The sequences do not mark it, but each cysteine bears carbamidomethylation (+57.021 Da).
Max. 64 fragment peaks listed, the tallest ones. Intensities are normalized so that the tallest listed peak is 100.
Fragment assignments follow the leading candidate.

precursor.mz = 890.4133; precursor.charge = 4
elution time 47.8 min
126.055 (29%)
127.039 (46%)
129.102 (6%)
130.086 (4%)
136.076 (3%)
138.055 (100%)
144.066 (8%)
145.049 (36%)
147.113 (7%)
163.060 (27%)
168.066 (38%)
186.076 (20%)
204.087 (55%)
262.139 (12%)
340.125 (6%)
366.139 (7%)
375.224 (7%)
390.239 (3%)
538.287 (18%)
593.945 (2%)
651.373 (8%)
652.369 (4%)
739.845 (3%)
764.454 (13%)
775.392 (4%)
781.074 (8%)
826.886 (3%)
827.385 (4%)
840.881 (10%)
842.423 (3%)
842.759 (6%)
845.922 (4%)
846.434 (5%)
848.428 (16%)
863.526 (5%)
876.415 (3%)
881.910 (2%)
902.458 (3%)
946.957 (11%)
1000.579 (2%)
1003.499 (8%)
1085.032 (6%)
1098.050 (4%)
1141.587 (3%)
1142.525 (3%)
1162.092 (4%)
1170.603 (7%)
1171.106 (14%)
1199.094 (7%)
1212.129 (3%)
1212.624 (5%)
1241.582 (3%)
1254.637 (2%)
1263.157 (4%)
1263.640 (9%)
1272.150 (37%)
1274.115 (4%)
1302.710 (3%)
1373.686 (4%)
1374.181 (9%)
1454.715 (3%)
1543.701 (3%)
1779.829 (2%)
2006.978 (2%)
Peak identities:
| m/z | ion |
|---|---|
| 129.10 | y1-H2O+ |
| 130.09 | y1-NH3+ |
| 136.08 | imm Y |
| 138.06 | ox HexNAc fragment |
| 144.07 | ox HexNAc fragment |
| 147.11 | y1+ |
| 168.07 | ox HexNAc-2H2O |
| 186.08 | ox HexNAc-H2O |
| 204.09 | ox HexNAc |
| 262.14 | y2+ |
| 340.13 | b3+ |
| 366.14 | ox HexHexNAc |
| 375.22 | y3+ |
| 390.24 | int. LIY |
| 538.29 | y4+ |
| 651.37 | y5+ |
| 764.45 | y6+ |
| 848.43 | Y1+++ |
| 863.53 | y7+ |
| 1000.58 | y8+ |
| 1170.60 | Y0++ |
| 1171.11 | Y0++ M+1 |
| 1272.15 | Y1++ |
| 1302.71 | y11+ |
| 1373.69 | Y2++ |
| 1374.18 | Y2++ M+1 |
| 1454.72 | Y3++ |
Peptide matches: {"SDHVN(HexNAc2Hex5)RTEVSTNHVLIYLDK as its M+2 isotope": 0.90}
Theoretical neutral mass: 3555.6098 Da; Matched intensity: 59%; Cleavages seen: 10 of 19; Precursor neutral mass: 3557.624 Da (M+2 peak); Order taken from the database: S1-H3, V4-V9, S10-N12

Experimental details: The digesting enzyme was trypsin. The data come from Q Exactive.